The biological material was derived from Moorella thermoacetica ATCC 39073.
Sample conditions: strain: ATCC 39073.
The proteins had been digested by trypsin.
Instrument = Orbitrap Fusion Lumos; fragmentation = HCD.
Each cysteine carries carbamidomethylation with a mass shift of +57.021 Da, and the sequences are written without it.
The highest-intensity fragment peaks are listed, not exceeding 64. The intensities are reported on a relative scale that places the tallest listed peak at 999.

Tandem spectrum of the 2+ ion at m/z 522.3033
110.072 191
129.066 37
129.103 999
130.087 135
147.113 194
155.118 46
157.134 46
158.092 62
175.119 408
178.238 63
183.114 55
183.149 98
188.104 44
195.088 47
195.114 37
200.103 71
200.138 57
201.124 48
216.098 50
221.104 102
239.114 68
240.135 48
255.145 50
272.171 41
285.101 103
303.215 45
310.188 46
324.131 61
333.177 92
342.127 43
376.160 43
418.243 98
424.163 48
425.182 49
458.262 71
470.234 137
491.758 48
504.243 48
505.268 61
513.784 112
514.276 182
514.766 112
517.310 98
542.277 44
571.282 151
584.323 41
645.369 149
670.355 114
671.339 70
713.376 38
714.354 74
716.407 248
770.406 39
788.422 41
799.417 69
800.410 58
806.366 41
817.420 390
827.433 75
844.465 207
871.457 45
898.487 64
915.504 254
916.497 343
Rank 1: KAQAQVTAAR
Match confidence: almost certain
Mods: none
Mass error: +3.5 ppm
Matched intensity: 27%
Bond coverage: 7 of 9
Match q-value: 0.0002
Ions assigned:
158.09  y1-NH3
175.12  y1
183.11  b2-NH3
200.14  b2
255.15  b5-H2O²⁺
310.19  b3-H2O
418.24  y4
513.78  precursor-NH3²⁺
517.31  y5
645.37  y6
716.41  y7
827.43  y8-NH3
844.47  y8
915.50  y9